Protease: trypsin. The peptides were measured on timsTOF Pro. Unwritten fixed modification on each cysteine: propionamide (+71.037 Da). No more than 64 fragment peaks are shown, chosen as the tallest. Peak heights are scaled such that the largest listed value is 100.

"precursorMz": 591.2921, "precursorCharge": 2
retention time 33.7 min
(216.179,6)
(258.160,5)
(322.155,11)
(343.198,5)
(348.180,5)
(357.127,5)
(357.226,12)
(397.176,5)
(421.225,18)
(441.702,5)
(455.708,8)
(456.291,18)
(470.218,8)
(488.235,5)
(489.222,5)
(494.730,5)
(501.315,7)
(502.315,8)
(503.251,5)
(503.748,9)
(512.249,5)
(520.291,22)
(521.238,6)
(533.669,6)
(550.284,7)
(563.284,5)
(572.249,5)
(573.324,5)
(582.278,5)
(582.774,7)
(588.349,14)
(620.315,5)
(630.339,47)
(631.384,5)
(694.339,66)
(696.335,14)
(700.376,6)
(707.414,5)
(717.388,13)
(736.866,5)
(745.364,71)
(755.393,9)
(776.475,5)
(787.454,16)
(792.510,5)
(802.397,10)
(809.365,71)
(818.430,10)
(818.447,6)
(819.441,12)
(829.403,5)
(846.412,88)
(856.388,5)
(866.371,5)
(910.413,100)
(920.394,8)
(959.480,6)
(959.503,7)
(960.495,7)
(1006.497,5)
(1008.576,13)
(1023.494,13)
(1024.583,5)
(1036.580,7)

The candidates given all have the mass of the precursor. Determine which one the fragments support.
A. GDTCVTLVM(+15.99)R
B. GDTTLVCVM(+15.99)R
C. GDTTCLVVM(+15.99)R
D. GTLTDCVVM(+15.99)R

GTLTDCVVM(+15.99)R (D). Number of matched b and y ions: 2 for A, 4 for B, 3 for C and 10 for D.

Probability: 0.99
Interpreted peaks:
mz,ion
322.155,y2+
357.226,y3-CH4SO+
421.225,y3+
455.708,y7++
456.291,y4-CH4SO+
488.235,b5+
503.251,y8-H2O++
512.249,y8++
520.291,y4+
582.278,precursor-H2O++
582.774,precursor-NH3++
630.339,y5-CH4SO+
694.339,y5+
745.364,y6-CH4SO+
809.365,y6+
846.412,y7-CH4SO+
910.413,y7+
959.503,y8-CH4SO+
1023.494,y8+